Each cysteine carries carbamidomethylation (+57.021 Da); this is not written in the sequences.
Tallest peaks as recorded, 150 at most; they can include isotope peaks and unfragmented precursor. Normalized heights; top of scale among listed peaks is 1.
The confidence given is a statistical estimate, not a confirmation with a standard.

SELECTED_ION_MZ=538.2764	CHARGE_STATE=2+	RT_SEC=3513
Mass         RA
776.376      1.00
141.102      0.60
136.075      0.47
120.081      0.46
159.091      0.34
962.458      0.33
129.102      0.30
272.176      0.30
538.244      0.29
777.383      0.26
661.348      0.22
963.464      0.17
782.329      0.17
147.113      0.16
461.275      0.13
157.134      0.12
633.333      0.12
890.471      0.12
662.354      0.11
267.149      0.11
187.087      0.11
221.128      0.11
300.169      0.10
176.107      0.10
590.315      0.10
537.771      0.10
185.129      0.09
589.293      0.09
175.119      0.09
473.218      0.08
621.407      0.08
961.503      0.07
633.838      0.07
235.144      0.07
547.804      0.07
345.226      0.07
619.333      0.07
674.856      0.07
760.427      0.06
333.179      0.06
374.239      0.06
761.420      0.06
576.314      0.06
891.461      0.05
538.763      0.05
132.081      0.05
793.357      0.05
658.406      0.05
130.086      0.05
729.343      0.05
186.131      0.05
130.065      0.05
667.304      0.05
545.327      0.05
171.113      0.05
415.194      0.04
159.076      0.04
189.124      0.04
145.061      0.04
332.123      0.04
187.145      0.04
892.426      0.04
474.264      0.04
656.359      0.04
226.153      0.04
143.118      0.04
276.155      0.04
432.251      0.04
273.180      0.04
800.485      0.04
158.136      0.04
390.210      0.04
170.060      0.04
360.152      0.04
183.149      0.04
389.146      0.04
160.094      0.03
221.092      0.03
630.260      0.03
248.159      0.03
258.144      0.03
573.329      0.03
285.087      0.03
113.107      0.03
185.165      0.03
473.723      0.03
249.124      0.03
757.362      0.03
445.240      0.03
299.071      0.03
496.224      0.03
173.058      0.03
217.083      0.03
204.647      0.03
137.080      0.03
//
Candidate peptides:
#1 IWDAESGGLK | 0.90
Modifications: none
Formula: C48H74N12O16
Monoisotopic mass: 1074.5346 Da
Mass error: +3.4 ppm
Intensity explained: 40%
From protein: Ribosome biogenesis protein WDR12 (Wdr12, G3GYV4)
Protein positions: 282-291
Observed mass: 1074.538 Da
Annotation:
y8 776.376
imm W 159.091
y9 962.458
y1-H2O 129.102
a2 272.176
y8 13C 777.383
y7 661.348
y9 13C 963.464
y1 147.113
y5 461.275
y7 13C 662.354
b2 300.169
y6 590.315
y9-NH3++ 473.218
y4 374.239
y1-NH3 130.086
b3 415.194
a2 13C 273.180
imm W 13C 160.094
y9-NH3++ 13C 473.723

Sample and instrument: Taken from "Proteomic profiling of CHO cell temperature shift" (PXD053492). Derived from Cricetulus griseus. Conditions of this sample: strain: CHO-K1 (monoclonal antibody producing); material: cells; medium: SFM-II; treatment: 37 °C (no shift). Digestion was done with trypsin. Mass spectrometer Orbitrap Eclipse, fragmentation HCD.